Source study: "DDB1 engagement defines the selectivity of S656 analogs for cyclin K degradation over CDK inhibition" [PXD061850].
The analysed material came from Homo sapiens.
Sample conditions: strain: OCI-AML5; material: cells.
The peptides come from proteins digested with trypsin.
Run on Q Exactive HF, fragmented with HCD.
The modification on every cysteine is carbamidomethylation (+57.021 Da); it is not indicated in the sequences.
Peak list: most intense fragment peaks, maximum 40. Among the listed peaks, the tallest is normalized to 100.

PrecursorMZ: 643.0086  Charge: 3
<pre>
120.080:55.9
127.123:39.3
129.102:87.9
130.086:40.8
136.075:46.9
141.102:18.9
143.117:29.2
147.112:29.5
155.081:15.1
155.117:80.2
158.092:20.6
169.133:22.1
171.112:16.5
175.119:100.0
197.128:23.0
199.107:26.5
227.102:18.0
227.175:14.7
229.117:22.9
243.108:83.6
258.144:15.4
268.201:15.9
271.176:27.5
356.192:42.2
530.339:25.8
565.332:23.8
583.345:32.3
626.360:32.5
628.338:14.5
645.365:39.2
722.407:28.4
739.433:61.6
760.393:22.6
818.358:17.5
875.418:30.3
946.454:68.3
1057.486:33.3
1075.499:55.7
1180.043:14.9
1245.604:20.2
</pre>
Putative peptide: [Delta:H(2)C(2)]-KILDSVGIEADDDRLNK (confidence 0.90)
Modifications: an acetaldehyde adduct on the N-terminus; Calculated monoisotopic mass: 1926.0058 Da; Error: -1.0 ppm; Share of listed intensity explained: 59%; Bonds covered: 12 of 16; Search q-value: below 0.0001; Protein match: Large ribosomal subunit protein P2 (RPLP2, P05387); Position in protein: 25-41; Observed mass: 1926.004 Da; Residues the ladder does not order: L3-S5, R14-N16
Fragment ions:
129.10 y1-H2O
155.12 b1
946.45 y8
739.43 b7
1075.50 y9
130.09 y1-NH3
127.12 a1
645.37 y5
1057.49 y9-H2O
583.35 b5
875.42 y7
147.11 y1
143.12 GI-CO internal
722.41 b7-NH3
530.34 y4
565.33 b5-H2O
229.12 LD internal
760.39 y6
1245.60 y11
171.11 GI internal
268.20 b2
227.18 IL internal
628.34 y5-NH3